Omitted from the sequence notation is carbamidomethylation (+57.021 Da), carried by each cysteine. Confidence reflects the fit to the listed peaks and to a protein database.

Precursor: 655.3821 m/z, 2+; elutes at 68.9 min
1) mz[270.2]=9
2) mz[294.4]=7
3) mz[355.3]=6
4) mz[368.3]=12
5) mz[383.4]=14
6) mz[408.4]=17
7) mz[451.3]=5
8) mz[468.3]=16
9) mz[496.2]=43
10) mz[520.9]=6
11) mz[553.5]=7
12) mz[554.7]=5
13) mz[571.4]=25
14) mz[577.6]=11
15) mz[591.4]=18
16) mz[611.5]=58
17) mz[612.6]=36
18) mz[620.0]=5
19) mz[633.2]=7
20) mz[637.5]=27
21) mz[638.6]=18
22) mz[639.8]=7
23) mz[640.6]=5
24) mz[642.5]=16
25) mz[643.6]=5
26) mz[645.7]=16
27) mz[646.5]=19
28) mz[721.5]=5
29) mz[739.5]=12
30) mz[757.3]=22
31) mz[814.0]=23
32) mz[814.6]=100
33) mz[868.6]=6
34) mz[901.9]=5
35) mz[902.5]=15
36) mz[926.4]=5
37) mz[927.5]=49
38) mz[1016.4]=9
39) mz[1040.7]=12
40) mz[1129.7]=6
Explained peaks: b_3 at 270.2; y_2 at 294.4; a_4 at 355.3; b_4 at 383.4; y_3 at 408.4; a_5 at 468.3; b_5 at 496.2; y_9²⁺ at 520.9; b_6 at 553.5; y_4 at 571.4; y_10²⁺ at 577.6; y_5 at 642.5; y_5 isotope at 643.6; parent-H2O²⁺ at 646.5; b_8-H2O at 721.5; b_8 at 739.5; y_6 at 757.3; y_7 at 814.6; b_9 at 902.5; y_8 at 927.5; b_10 at 1016.4; y_9 at 1040.7; b_11 at 1129.7
Suggested sequence: GVLILGDAYNLR(+6.02)
Conf.: confident, 99%
Modifications: a heavy SILAC label on R12 | Formula: C53[13C]6H98N16O17 | Share of listed intensity explained: 63% | Cleavages seen: 10 of 11 | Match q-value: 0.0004 | Protein's organism: Mus musculus | Measured neutral mass: 1308.750 Da | Order taken from the database: G1-V2

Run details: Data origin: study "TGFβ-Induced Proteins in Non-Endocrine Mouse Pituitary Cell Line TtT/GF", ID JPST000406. Species sampled: Mus musculus. The sample: strain: TtT/GF; material: cultured cells; silac mix: vehicle (light) and SB431542 TGFβ receptor I inhibitor (heavy); fraction: fraction 21. Enzymatic digestion was performed using trypsin. Mass spectrometer: LTQ Orbitrap. Fragments were measured at unit resolution, so match them within 0.5 m/z.